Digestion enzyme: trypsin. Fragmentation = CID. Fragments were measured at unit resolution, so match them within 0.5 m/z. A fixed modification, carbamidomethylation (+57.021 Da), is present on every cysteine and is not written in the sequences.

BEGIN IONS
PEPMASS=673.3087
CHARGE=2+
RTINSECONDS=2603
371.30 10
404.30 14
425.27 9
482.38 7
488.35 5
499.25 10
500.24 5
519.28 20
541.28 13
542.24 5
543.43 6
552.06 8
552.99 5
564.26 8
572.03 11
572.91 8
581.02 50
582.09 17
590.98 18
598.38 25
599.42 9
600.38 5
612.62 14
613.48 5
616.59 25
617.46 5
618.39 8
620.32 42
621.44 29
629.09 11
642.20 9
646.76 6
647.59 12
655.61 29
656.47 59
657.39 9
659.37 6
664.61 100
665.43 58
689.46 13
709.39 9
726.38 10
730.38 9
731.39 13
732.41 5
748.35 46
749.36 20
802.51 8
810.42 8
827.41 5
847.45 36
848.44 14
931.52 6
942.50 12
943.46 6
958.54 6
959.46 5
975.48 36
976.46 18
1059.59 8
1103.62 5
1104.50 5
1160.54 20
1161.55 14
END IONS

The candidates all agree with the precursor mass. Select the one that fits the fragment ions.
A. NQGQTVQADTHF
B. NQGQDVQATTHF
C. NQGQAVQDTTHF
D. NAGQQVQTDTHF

Option D, NAGQQVQTDTHF.

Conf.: 0.99
Assigned peaks:
b4: 371.30
y3: 404.30
b5-NH3: 482.38
y8 2+: 488.35
b5: 499.25
y4: 519.28
y10 2+: 581.02
b11 2+: 590.98
b6: 598.38
b6 M+1: 599.42
y11 2+: 616.59
y5: 620.32
parent-H2O 2+: 664.61
b7-NH3: 709.39
b7: 726.38
y6-H2O: 730.38
y6-NH3: 731.39
y6-NH3 M+1: 732.41
y6: 748.35
y6 M+1: 749.36
b8-NH3: 810.42
b8: 827.41
y7: 847.45
y7 M+1: 848.44
b9: 942.50
b9 M+1: 943.46
y8-NH3: 958.54
y8-NH3 M+1: 959.46
y8: 975.48
y8 M+1: 976.46
y9: 1103.62
y10: 1160.54
y10 M+1: 1161.55